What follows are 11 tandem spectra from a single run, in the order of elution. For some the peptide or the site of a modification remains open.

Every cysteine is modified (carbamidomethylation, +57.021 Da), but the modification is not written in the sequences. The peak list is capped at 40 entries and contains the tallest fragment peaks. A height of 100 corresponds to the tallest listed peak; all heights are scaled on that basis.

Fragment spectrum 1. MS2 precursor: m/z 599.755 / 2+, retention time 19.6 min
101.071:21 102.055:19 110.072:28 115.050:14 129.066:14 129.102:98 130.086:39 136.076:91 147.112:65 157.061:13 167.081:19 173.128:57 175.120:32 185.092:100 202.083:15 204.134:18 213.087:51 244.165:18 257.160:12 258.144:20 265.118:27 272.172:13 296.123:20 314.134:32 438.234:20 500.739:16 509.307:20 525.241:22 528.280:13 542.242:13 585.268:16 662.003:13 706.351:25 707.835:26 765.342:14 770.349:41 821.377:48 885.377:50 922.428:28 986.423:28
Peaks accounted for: imm Q (101.07), y1-H2O+ (129.10), y1-NH3+ (130.09), imm Y (136.08), y1+ (147.11), a2+ (185.09), b2+ (213.09), y2-H2O+ (257.16), y2-NH3+ (258.14), b3-H2O+ (296.12), b3+ (314.13), y3+ (438.23), y9++ (542.24), y4+ (585.27), y6-CH4SO+ (706.35), y6+ (770.35), y7-CH4SO+ (821.38), y7+ (885.38), y8-CH4SO+ (922.43), y8+ (986.42)
Peptide call: DPTN[Deamidated]GQM[Oxidation]YQK [secure, 99%]
Elemental formula: C49H75N13O20S; Matched intensity: 67%; Source protein: Ubiquitin conjugation factor E4 A (UBE4A, Q14139); Residues: 318-327

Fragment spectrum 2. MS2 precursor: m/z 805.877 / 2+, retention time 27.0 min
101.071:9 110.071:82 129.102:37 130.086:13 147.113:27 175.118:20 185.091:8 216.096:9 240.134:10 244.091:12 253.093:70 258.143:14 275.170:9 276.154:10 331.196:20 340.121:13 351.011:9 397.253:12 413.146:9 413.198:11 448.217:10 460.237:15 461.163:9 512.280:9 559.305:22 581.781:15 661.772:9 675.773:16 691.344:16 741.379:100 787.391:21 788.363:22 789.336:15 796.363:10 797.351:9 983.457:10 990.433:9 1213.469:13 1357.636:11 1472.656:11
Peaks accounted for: imm Q (101.07), imm H (110.07), y1-H2O+ (129.10), y1-NH3+ (130.09), y1+ (147.11), b2+ (253.09), b3+ (340.12), y3+ (397.25), y4+ (512.28), b12++ (675.77), precursor-H2O++ (796.36), b9+ (983.46), b11+ (1213.47), y12+ (1357.64), y13+ (1472.66)
Peptide call: HDSSTVEVQDDHIK isolated at M+1 [secure, 99%]
Elemental formula: C66H104N20O27; Matched intensity: 46%; Source protein: AT-rich interactive domain-containing protein 4B (ARID4B, Q4LE39); Residues: 44-57

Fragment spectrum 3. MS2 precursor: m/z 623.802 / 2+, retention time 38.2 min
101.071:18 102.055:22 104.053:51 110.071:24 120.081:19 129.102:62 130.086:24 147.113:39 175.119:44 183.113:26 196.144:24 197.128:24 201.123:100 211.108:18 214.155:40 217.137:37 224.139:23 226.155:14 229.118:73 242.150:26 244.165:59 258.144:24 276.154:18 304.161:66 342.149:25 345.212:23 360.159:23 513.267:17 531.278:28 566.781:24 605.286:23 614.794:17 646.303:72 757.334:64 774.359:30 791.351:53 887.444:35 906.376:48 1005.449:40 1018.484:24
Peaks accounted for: a1+ (101.07), imm E (102.06), y1+ (175.12), a2+ (214.16), b2-H2O+ (224.14), b2+ (242.15), y2+ (304.16), b5+ (513.27), y5+ (605.29), precursor-H2O++ (614.79), y7+ (791.35), y8+ (906.38), y9+ (1005.45)
Peptide call: QLVN[Deamidated]GEVSDER [secure, 99%]
Elemental formula: C50H83N15O22; Matched intensity: 31%; Source protein: Remodeling and spacing factor 1 (RSF1, Q96T23); Residues: 440-450

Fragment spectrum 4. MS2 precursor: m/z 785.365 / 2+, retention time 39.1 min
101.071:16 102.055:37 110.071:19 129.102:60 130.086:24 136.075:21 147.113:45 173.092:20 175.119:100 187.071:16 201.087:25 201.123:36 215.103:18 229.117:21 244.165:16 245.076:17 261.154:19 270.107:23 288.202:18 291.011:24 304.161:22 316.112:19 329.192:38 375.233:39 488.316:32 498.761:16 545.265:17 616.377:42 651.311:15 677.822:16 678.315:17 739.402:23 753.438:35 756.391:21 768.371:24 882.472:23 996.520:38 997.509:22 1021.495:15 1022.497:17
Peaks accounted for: imm Q (101.07), imm E (102.06), imm H (110.07), y1+ (175.12), b2+ (215.10), y2+ (288.20), y3+ (375.23), y4+ (488.32), y8++ (498.76), y5+ (616.38), y11++ (678.32), y6+ (753.44), y7+ (882.47), y8+ (996.52)
Peptide call: VDN[Deamidated]DENEHQLSLR [uncertain, 55%] / VDNDENEHQLSLR isolated at M+1 [outside chance, 35%] / VDNDEN[Deamidated]EHQLSLR [outside chance, 5%]
Source protein: Nucleophosmin (NPM1, P06748); Residues: 33-45

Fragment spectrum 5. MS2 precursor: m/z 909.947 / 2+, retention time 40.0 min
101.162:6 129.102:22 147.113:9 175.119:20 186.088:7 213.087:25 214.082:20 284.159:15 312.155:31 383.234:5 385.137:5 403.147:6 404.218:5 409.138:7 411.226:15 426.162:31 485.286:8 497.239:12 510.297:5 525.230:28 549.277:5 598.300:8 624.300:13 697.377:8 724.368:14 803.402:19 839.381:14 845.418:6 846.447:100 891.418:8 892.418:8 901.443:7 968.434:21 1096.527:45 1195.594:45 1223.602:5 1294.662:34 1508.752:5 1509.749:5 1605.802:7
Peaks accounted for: y1+ (175.12), a2+ (186.09), int PD (213.09), b2+ (214.08), int PDV (312.16), b4-NH3+ (409.14), int PDVV (411.23), b4+ (426.16), a5+ (497.24), b5+ (525.23), y9++ (598.30), b6+ (624.30), y11++ (697.38), y5+ (724.37), y13++ (803.40), y6+ (839.38), precursor-NH3++ (901.44), y7+ (968.43), y8+ (1096.53), y9+ (1195.59), y10+ (1294.66), y12+ (1508.75), y12+ 13C (1509.75), y13+ (1605.80)
Peptide call: [Formyl]-GQPDVVVKEDEEYKR [probable, 85%]
Elemental formula: C78H123N21O29; Matched intensity: 67%; Source protein: Acetyl-CoA acetyltransferase, mitochondrial (ACAT1, P24752); Residues: 244-258

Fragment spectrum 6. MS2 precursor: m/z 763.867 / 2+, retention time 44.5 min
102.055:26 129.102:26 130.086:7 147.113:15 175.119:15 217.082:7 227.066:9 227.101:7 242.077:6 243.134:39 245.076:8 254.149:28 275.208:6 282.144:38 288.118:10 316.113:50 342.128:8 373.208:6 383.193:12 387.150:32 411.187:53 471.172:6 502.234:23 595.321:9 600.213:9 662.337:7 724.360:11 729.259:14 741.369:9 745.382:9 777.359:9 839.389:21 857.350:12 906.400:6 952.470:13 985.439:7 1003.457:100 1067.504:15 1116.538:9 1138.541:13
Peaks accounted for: imm E (102.06), y1-H2O+ (129.10), y1-NH3+ (130.09), y1+ (147.11), int ED-CO (217.08), int ED-H2O (227.07), int PE (227.10), int LE (243.13), int ED (245.08), a3+ (254.15), y2+ (275.21), b3+ (282.14), int PED (342.13), a4+ (383.19), b4+ (411.19), int PEDE (471.17), y8++ (502.23), int PEDEE (600.21), y5+ (662.34), int PEDEEE (729.26), y6+ (777.36), y7+ (906.40), y8-H2O+ (985.44), y8+ (1003.46), y9+ (1116.54)
Peptide call: E[Dehydrated]GLELPEDEEEKK [uncertain, 55%] / EGLE[Dehydrated]LPEDEEEKK [outside chance, 30%]
The doubt is over which residue is modified.

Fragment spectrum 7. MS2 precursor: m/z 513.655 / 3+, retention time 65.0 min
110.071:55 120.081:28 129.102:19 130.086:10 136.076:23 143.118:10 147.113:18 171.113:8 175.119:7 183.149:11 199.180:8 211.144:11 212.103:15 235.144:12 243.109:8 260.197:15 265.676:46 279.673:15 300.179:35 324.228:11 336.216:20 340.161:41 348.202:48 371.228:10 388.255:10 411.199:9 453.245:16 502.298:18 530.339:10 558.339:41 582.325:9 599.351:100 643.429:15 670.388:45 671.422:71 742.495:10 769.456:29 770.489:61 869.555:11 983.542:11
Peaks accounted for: imm H (110.07), y1-H2O+ (129.10), y1-NH3+ (130.09), int VA-CO (143.12), y1+ (147.11), int VA (171.11), a2+ (183.15), b2+ (211.14), int PN (212.10), int NQ (243.11), y2+ (260.20), b5++ (279.67), y5++ (300.18), int PLL (324.23), b6++ (336.22), int PNQ (340.16), b3+ (348.20), y3-NH3+ (371.23), y3+ (388.26), int APNQ (411.20), int PNQL (453.25), y4+ (502.30), b5+ (558.34), y5-NH3+ (582.33), y5+ (599.35), a6+ (643.43), y6+ (670.39), b6+ (671.42), a7+ (742.50), y7+ (769.46), b7+ (770.49), b8+ (869.56)
Peptide call: PLHPLLVVAPNQLK [secure, 99%]
Elemental formula: C73H123N19O17; Matched intensity: 85%; Source protein: Zinc phosphodiesterase ELAC protein 2 (ELAC2, Q9BQ52); Residues: 572-585

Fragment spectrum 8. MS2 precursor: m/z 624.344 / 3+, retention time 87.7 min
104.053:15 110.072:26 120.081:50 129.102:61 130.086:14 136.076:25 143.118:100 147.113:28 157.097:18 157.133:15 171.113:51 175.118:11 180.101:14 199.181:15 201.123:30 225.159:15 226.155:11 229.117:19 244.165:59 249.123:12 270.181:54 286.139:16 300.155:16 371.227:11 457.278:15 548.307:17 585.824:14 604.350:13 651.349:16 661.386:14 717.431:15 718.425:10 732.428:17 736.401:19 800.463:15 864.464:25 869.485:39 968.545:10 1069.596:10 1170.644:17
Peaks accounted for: imm F (120.08), y1-H2O+ (129.10), y1-NH3+ (130.09), imm Y (136.08), y1+ (147.11), b2+ (249.12), b12++ (651.35), b6+ (732.43)
Peptide call: TFEIKIGQPTVSYFLK [outside chance, 20%] / LSSGLVTAALYGRLYER isolated at M+2 [outside chance, 15%]
Different peptides fit this precursor.

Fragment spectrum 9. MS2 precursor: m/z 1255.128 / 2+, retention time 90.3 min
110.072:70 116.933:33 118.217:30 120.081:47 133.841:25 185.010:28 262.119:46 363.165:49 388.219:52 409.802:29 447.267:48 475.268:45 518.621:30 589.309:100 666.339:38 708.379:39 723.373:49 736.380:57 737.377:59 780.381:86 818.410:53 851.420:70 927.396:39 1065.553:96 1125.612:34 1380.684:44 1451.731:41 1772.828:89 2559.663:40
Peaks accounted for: imm F (120.08), b3+ (363.17), y6+ (666.34), y7+ (723.37), y8+ (780.38), y9+ (851.42), b8-H2O+ (927.40), y11+ (1065.55), y14+ (1380.68), y15+ (1451.73)
Peptide call: TFNYNFSALAN[Deamidated]TVTLAGGPSFTSK [probable, 85%]
Elemental formula: C114H169N27O37; Matched intensity: 38%; Source protein: Endosome/lysosome-associated apoptosis and autophagy regulator 1 (ELAPOR1, Q6UXG2); Residues: 668-691

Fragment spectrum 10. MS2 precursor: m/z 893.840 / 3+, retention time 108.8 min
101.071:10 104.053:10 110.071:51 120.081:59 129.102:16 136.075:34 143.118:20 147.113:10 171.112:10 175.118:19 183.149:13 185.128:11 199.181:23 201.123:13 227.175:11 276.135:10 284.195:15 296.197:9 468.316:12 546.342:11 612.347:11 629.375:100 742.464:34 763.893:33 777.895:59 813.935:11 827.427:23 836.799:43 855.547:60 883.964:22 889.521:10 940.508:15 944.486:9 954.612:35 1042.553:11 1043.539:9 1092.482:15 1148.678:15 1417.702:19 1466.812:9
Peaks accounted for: imm H (110.07), imm F (120.08), a2+ (143.12), b2+ (171.11), y1+ (175.12), int LL-CO (199.18), int LL (227.18), y9++ (546.34), y5-NH3+ (612.35), y5+ (629.38), y6+ (742.46), y23+++ (836.80), y7+ (855.55), y8+ (954.61), y10+ (1148.68), y13+ (1466.81)
Peptide call: GIPPGPTPWPLVGNFGHVLLPPFLR isolated at M+1 [probable, 90%]
Elemental formula: C132H196N32O28; Matched intensity: 56%; Source protein: Cytochrome P450 2U1 (CYP2U1, Q7Z449); Residues: 58-82

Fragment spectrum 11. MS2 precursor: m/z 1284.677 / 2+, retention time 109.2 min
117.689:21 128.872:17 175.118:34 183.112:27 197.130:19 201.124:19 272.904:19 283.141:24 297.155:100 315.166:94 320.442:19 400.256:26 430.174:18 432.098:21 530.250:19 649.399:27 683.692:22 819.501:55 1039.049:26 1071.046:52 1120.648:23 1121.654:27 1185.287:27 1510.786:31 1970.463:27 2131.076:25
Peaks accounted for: y1+ (175.12), b2-H2O+ (183.11), b2+ (201.12), b3-H2O+ (297.16), b3+ (315.17), int PQGM[Oxidation] (430.17), y5+ (649.40), y7+ (819.50), y10+ (1120.65), y10+ 13C (1121.65), y13+ (1510.79)
Peptide call: VTNIPQGM[Oxidation]VTDQFGMIGLLTFIR isolated at M+1 [favoured, 80%] / VTNIPQ[Deamidated]GM[Oxidation]VTDQFGMIGLLTFIR [outside chance, 5%]
A deamidated peptide is hard to tell from a heavier isotope of the unmodified one.
Source protein: CCR4-NOT transcription complex subunit 2 (CNOT2, Q9NZN8); Residues: 343-365

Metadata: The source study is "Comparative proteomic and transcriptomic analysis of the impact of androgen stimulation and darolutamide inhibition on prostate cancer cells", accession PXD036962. Species sampled: Homo sapiens. Experimental condition: strain: VCaP; material: prostate cancer cell line. Proteins were digested with trypsin. MS2 spectra: HCD, acquired on Q Exactive Plus.